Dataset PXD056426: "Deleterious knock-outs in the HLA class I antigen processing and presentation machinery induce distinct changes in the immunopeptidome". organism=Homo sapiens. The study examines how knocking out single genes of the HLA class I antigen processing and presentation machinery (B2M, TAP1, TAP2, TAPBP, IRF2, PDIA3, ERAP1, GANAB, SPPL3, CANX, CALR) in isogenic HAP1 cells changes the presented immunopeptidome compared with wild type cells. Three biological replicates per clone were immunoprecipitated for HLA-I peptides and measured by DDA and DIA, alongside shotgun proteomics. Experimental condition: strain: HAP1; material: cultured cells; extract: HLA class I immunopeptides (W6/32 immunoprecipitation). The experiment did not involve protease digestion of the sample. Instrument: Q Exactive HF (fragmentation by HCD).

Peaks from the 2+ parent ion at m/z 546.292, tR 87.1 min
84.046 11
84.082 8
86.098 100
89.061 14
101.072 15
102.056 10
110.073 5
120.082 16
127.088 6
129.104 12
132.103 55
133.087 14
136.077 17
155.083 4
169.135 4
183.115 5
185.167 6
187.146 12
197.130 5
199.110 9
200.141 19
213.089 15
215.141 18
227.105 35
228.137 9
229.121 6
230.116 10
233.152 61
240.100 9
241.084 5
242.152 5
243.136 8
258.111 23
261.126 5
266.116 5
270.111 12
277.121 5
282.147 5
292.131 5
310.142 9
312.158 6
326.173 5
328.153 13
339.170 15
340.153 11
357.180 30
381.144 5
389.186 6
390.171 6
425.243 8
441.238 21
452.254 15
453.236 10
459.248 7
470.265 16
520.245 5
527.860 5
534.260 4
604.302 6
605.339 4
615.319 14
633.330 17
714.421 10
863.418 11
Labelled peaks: 132.103: y1 +L, 233.152: y2 +T, 459.248: y4 +PE, 258.111: b2 +QE, 357.180: b3 +V, 470.265: b4 +I, 633.330: b5 +Y, 215.141: y2-H2O, 441.238: y4-H2O, 604.302: y5-H2O, 240.100: b2-H2O, 241.084: b2-NH3, 339.170: b3-H2O, 340.153: b3-NH3, 452.254: b4-H2O, 453.236: b4-NH3, 615.319: b5-H2O, 101.072: a1, 230.116: a2, 605.339: a5, 199.110: internal PE-CO, 227.105: internal PE, 229.121: internal EV, 261.126: internal YP, 310.142: internal PET-H2O, 328.153: internal PET, 390.171: internal YPE, 84.046: imm E-H2O, 86.098: imm L/I, 102.056: imm E, 136.077: imm Y
Peptide call: QEVIYPETL [confident, 99%]
Modified residues: none
Elemental formula: C50H78N10O17
Theoretical neutral mass: 1090.5546 Da
Bond coverage: 6 of 8
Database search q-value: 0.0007
Measured neutral mass: 1090.569 Da